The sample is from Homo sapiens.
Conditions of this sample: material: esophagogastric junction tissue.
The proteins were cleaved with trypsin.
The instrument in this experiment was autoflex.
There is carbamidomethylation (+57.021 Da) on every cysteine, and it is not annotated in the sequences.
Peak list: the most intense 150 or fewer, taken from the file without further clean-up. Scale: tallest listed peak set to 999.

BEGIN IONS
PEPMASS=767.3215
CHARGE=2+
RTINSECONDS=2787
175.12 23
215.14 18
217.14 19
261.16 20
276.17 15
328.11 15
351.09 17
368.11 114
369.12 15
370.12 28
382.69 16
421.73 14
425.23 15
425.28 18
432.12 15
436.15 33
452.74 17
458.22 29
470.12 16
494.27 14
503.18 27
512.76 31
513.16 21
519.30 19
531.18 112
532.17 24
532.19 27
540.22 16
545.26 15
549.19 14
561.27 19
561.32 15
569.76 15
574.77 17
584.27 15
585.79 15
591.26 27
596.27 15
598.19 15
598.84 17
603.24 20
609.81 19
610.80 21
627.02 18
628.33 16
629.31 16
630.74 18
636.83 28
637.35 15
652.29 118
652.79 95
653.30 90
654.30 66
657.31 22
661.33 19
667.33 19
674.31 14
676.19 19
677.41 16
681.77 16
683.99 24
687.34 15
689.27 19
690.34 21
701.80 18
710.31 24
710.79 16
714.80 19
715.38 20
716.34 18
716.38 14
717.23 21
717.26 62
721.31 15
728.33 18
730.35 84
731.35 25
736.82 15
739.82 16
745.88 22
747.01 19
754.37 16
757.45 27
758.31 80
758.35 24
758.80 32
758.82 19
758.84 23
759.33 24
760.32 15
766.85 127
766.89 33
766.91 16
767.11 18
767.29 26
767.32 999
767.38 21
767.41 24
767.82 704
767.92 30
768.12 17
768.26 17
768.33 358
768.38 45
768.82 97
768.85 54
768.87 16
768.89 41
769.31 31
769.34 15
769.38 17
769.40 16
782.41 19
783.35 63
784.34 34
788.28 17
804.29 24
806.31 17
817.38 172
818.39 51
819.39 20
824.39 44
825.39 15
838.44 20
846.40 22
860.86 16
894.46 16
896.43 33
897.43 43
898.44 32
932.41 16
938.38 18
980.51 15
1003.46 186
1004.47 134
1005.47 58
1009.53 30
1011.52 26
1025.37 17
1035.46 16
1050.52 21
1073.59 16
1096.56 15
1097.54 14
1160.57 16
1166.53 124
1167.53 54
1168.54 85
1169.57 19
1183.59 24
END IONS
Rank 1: DDHYWSGYFTSR
Estimated probability: 0.85
Calculated monoisotopic mass: 1532.6321 Da
Explained intensity: 26%
Observed mass: 1532.628 Da
Order not shown by the fragments: G7-R12
Interpreted peaks: 368.11 (b3) | 369.12 (b3 13C) | 503.18 (a4) | 513.16 (b4-H2O) | 531.18 (b4) | 574.77 (y9-H2O 2+) | 652.29 (y10 2+) | 652.79 (y10 2+ 13C) | 653.30 (y10 2+ 13C2) | 689.27 (a5) | 717.26 (b5) | 730.35 (y6) | 731.35 (y6 13C) | 758.31 (p-H2O 2+) | 758.80 (p-NH3 2+) | 804.29 (b6) | 817.38 (y7) | 818.39 (y7 13C) | 819.39 (y7 13C2) | 1003.46 (y8) | 1004.47 (y8 13C) | 1005.47 (y8 13C2) | 1166.53 (y9) | 1167.53 (y9 13C)